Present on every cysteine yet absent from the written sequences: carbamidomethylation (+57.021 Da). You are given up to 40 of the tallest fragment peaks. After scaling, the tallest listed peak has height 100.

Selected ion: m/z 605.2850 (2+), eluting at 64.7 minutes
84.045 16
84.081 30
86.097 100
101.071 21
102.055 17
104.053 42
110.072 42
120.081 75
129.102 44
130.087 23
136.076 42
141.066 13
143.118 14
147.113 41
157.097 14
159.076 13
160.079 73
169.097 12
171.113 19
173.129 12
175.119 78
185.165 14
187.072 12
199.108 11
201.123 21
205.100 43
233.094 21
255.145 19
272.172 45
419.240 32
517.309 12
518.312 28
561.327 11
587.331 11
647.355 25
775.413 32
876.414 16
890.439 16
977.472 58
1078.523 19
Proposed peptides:
1) MTSDQEVFPR	99%
Chemical formula: C51H80N14O18S
Theoretical neutral mass: 1208.5496 Da
Explained intensity: 50%
Bonds covered: 9 of 9
From protein: snRNA-activating protein complex subunit 3 (CELE_K04B12.2, O45656)
Location: 192-201
Precursor neutral mass: 1208.555 Da
Residues the ladder does not order: none
Assignments:
84.05	E-H2O immonium
101.07	Q immonium
102.06	E immonium
104.05	M immonium
120.08	F immonium
175.12	y1
205.10	a2
233.09	b2
255.15	y2-NH3
272.17	y2
419.24	y3
518.31	y4
647.36	y5
775.41	y6
890.44	y7
977.47	y8
1078.52	y9

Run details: The study covers Caenorhabditis elegans and Homo sapiens. The sample was digested using trypsin. The instrument in this experiment was Q Exactive HF; ions were fragmented by HCD.